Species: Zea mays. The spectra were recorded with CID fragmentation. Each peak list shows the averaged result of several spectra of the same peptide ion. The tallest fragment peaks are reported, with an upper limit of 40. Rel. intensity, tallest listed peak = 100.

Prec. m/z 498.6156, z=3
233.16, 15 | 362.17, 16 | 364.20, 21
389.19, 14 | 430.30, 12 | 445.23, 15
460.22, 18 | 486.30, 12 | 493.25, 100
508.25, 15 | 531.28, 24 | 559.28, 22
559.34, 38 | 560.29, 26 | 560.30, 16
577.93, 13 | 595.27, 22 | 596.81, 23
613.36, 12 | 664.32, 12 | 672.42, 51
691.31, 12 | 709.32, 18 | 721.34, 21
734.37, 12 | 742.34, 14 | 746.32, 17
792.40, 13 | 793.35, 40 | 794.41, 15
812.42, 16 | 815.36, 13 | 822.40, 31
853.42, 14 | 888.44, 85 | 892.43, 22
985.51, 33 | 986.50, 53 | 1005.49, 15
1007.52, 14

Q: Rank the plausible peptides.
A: EHLQSNLLEVAIK
Assignment confidence: 99%

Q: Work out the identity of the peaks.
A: 430.30 y4; 559.34 y5; 672.42 y6; 508.25 b4; 595.27 b5; 709.32 b6; 822.40 b7; 362.17 b3-H2O; 691.31 b6-H2O; 794.41 a7

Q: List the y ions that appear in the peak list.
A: y4, y5 and y6.

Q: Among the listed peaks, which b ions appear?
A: b4, b5, b6 and b7.

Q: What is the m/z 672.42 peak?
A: mz=672.42; ion=y6; description=the last 6 residues (LEVAIK), charge 1+